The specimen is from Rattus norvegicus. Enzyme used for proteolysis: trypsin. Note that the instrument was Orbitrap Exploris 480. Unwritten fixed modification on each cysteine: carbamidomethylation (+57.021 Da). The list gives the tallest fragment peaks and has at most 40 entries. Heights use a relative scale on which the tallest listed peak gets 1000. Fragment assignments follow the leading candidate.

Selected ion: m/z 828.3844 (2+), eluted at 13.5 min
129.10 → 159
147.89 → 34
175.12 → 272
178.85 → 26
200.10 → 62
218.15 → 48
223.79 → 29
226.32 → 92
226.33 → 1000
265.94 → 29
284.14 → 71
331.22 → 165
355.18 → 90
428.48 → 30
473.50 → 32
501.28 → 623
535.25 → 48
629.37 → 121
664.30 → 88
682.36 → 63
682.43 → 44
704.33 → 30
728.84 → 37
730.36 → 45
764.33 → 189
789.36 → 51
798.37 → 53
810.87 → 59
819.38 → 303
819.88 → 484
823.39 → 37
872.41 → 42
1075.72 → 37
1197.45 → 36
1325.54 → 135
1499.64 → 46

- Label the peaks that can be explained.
  y1	175.12
y2	331.22
y5	704.33
y8^2	535.25
y10^2	664.30
y12^2	764.33
b7	823.39
b11	1325.54
prec-H2O^2	819.38
prec-NH3^2	819.88

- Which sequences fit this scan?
  KAEEEHVEEEDRR - confident

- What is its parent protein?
  Erythrocyte membrane protein band 4.1-like 3 (Epb41l3, A6KF70), residues 494 to 506; the same sequence is also encoded elsewhere (other genes: 2).

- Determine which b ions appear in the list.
  b7 and b11.